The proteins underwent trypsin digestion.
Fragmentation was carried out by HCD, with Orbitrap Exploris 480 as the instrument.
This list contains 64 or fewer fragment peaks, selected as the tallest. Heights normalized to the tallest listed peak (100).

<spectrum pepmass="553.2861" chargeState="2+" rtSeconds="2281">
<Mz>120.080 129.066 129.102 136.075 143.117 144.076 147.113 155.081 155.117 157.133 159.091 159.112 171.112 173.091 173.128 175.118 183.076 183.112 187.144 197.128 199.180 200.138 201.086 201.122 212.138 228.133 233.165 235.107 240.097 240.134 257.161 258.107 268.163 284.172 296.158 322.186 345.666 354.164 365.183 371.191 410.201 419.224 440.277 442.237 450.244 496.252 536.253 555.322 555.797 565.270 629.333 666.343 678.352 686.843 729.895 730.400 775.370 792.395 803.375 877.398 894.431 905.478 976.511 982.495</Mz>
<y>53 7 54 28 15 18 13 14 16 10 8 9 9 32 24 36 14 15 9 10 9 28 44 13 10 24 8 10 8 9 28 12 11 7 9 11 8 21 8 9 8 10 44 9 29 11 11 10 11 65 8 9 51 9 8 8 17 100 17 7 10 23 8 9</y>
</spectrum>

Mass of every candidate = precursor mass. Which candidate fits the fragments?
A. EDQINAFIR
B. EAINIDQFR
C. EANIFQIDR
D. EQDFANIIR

Option B.

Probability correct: 99%
Fragment annotation: 175.118 y1, 322.186 y2, 450.244 y3, 565.270 y4, 678.352 y5, 792.395 y6, 905.478 y7, 976.511 y8, 201.086 b2, 775.370 y6-NH3, 183.076 b2-H2O, 296.158 b3-H2O, 410.201 b4-H2O, 173.091 a2, 200.138 internal IN-CO, 228.133 internal IN, 120.080 F immonium